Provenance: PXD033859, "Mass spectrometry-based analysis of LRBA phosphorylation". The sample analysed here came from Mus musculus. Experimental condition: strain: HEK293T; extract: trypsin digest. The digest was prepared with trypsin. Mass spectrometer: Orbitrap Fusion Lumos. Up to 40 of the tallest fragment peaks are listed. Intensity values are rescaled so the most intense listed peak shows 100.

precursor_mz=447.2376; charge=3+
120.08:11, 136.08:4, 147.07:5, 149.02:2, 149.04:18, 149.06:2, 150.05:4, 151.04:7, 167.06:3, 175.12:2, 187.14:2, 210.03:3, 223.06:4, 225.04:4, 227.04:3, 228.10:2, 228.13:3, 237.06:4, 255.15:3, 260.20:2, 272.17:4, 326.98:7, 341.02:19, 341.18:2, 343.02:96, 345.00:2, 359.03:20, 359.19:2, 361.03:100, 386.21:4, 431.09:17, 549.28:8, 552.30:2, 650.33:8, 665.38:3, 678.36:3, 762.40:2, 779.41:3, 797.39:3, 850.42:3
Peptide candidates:
#1 LSSAIAFTYNPR (90%)
PTMs: none
Formula: C61H94N16O18
Calculated monoisotopic mass: 1338.6932 Da
Share of listed intensity explained: 14%
Cleavages seen: 7 of 11
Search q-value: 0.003
From protein: Lipopolysaccharide-responsive and beige-like anchor protein (Lrba, E9Q3Y4)
Protein positions: 413-424
Organism: Mus musculus
Measured neutral mass: 1338.691 Da
Order taken from the database: L1-A4, I5-A6
Ions assigned: 120.08 (imm. F); 136.08 (imm. Y); 175.12 (y1); 255.15 (y2-NH3); 272.17 (y2); 341.18 (b4-H2O); 359.19 (b4); 386.21 (y3); 549.28 (y4); 650.33 (y5); 797.39 (y6); 850.42 (y7-H2O)